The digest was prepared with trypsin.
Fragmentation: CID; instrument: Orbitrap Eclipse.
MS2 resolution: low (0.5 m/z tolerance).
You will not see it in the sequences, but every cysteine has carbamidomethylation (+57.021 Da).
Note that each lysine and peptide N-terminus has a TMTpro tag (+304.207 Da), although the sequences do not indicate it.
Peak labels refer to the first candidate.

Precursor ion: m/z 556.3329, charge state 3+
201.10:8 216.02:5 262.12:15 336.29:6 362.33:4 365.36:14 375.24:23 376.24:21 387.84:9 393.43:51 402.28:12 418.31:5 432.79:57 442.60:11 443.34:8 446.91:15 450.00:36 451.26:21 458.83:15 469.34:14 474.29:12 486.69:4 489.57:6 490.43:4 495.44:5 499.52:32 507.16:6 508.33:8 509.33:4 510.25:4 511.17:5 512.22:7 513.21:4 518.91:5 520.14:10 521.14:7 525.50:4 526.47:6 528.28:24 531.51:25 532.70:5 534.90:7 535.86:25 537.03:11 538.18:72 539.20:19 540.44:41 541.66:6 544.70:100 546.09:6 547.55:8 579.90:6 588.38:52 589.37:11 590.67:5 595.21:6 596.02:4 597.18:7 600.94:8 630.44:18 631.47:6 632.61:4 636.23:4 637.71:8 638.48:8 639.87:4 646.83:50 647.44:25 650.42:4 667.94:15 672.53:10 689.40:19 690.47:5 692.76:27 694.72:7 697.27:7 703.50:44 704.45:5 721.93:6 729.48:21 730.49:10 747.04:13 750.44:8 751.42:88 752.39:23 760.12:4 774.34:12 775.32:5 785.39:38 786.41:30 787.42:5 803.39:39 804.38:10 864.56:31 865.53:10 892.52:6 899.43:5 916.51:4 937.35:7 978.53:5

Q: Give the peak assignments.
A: {"751.42": "b4+", "588.38": "y5+ or b3+", "646.83": "b9++", "703.50": "b10++", "540.44": "y9++ or b7++", "803.39": "y7+", "864.56": "b5+", "752.39": "b4+ 13C", "375.24": "y3+", "689.40": "y6+", "262.12": "y2+", "458.83": "y8++", "747.04": "b11++", "402.28": "y7++", "474.29": "y4+", "804.38": "y7+ 13C", "865.53": "b5+ 13C", "978.53": "b6+", "418.31": "b1+", "690.47": "y6+ 13C", "916.51": "y8+"}

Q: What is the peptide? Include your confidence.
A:
1. ILGYLNTNVLSR	confident

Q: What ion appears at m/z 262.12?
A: m/z 262.12 is y2+: the last 2 residues (SR), charge 1+.